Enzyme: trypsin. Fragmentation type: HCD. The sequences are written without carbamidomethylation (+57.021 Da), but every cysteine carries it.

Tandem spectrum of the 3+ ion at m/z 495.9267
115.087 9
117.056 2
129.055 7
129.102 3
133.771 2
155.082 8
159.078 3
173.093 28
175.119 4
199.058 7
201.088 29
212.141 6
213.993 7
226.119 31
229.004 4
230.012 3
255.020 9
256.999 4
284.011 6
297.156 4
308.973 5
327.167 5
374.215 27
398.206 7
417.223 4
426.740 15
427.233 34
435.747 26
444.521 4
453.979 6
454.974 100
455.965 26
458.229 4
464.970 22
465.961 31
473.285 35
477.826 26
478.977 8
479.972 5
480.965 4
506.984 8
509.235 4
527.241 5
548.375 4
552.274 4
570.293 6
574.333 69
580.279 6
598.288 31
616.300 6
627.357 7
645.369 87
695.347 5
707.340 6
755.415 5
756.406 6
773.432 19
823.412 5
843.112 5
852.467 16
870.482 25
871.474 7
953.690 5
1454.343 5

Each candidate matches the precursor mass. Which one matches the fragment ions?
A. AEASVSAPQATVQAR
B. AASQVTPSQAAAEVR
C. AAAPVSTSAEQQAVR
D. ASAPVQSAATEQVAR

A. How many b and y ions match? 11 for A, 1 for B, 2 for C and 4 for D.

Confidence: 99%
Ions assigned:
| m/z | ion |
|---|---|
| 159.078 | int. AS |
| 173.093 | a2+ |
| 175.119 | y1+ |
| 201.088 | b2+ |
| 226.119 | int. PQ |
| 297.156 | int. APQ |
| 374.215 | y3+ |
| 398.206 | int. PQAT |
| 426.740 | y8-H2O++ |
| 427.233 | y8-NH3++ |
| 435.747 | y8++ |
| 458.229 | b5+ |
| 473.285 | y4+ |
| 574.333 | y5+ |
| 598.288 | b7-H2O+ |
| 616.300 | b7+ |
| 627.357 | y6-H2O+ |
| 645.369 | y6+ |
| 755.415 | y7-H2O+ |
| 756.406 | y7-NH3+ |
| 773.432 | y7+ |
| 852.467 | y8-H2O+ |
| 870.482 | y8+ |